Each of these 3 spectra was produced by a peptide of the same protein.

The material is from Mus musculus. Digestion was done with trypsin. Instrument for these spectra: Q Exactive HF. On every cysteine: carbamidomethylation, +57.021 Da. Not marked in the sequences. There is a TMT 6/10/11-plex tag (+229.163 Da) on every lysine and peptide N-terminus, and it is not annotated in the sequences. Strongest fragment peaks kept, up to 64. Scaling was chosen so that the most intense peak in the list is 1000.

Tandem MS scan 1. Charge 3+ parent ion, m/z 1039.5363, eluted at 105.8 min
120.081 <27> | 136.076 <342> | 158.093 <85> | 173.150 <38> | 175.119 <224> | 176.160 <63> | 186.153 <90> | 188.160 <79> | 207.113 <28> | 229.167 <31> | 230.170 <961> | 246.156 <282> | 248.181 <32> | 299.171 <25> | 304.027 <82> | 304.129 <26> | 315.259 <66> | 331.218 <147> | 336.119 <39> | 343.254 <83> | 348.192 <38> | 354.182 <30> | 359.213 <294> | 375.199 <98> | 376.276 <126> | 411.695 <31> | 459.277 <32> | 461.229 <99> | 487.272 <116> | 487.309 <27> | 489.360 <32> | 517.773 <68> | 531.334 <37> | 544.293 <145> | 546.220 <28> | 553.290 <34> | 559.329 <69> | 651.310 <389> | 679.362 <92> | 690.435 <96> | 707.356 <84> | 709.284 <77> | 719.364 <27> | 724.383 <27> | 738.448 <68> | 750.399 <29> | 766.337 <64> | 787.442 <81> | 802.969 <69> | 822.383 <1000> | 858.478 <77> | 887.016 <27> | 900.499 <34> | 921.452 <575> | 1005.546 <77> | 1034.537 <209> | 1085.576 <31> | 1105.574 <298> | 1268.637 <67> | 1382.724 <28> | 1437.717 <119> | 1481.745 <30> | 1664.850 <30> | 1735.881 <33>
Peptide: EQGYDVIAYLANIGQKEDFEEAR (99%)
What each peak is:
- 120.081: imm(F)
- 136.076: imm(Y)
- 158.093: y1-NH3
- 175.119: y1
- 230.170: whole tag
- 246.156: y2
- 299.171: internal LAN
- 331.218: a1
- 336.119: internal GYD
- 348.192: internal IAY
- 359.213: b1
- 375.199: y3
- 459.277: a2
- 487.272: b2
- 487.309: internal KE
- 544.293: b3
- 651.310: y5
- 679.362: a4
- 707.356: b4
- 719.364: y10^2
- 766.337: y6
- 822.383: b5
- 921.452: b6
- 1034.537: b7
- 1105.574: b8
- 1268.637: b9
- 1437.717: y10
- 1664.850: y12
- 1735.881: y13

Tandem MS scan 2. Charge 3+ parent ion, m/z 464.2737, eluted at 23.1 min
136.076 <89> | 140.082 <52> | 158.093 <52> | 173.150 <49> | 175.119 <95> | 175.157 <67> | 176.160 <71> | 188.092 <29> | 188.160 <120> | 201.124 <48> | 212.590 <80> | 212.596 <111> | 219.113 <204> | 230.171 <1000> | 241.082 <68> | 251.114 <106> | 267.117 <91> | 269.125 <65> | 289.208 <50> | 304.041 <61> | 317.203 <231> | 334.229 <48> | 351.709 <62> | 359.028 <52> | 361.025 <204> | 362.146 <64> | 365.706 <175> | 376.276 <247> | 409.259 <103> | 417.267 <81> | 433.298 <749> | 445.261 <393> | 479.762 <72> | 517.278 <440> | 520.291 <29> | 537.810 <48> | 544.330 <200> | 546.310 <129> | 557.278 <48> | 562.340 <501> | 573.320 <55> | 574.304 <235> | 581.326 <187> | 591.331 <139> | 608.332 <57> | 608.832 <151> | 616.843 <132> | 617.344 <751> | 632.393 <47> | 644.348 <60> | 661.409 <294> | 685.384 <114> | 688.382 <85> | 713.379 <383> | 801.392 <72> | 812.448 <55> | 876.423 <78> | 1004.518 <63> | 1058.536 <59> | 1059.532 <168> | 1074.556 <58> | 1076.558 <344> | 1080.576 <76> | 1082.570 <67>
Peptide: SQERVEGK (99%)
What each peak is:
- 230.171: whole tag
- 289.208: a1
- 317.203: b1
- 365.706: b4^2
- 376.276: y1
- 409.259: y5^2
- 417.267: a2
- 433.298: y2
- 445.261: b2
- 479.762: b6^2
- 537.810: y7^2
- 544.330: y3-H2O
- 546.310: a3
- 557.278: b3-NH3
- 562.340: y3
- 574.304: b3
- 661.409: y4
- 713.379: b4-NH3
- 812.448: b5-NH3

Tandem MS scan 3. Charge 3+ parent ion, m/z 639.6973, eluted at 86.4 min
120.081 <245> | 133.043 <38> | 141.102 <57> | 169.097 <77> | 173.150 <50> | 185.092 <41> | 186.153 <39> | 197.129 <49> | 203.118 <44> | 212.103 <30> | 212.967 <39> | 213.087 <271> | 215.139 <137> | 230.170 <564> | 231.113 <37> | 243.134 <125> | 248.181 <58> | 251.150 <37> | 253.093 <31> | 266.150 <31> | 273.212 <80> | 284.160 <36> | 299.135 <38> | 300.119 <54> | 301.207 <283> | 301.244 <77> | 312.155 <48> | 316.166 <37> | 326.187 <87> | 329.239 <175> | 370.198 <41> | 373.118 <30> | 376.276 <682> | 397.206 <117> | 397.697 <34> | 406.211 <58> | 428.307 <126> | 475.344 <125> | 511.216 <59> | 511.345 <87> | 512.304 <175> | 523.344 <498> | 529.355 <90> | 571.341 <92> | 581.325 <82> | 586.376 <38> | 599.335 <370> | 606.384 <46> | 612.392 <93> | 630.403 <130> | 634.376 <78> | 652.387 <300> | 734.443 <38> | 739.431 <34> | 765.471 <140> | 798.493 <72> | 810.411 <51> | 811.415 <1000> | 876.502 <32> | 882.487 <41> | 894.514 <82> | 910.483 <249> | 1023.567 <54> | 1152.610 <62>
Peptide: APNSPDVLEIEFK (99%)
What each peak is:
- 120.081: imm(F)
- 185.092: internal SP
- 212.103: internal PN
- 213.087: internal PD
- 215.139: internal LE-CO
- 230.170: whole tag
- 243.134: internal LE
- 273.212: a1
- 299.135: internal PNS
- 300.119: internal SPD
- 301.207: b1
- 312.155: internal PDV
- 376.276: y1
- 511.216: internal PNSPD
- 512.304: b3
- 523.344: y2
- 571.341: a4
- 581.325: b4-H2O
- 599.335: b4
- 634.376: y3-H2O
- 652.387: y3
- 765.471: y4
- 811.415: b6
- 876.502: y5-H2O
- 882.487: a7
- 894.514: y5
- 910.483: b7
- 1023.567: b8
- 1152.610: b9

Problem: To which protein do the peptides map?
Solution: Argininosuccinate synthase (Ass1, P16460).

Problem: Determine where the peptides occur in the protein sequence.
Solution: EQGYDVIAYLANIGQKEDFEEAR (26-48), APNSPDVLEIEFK (216-228), SQERVEGK (341-348).

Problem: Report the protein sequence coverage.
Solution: Coverage by residue: 44 of 412 (11%).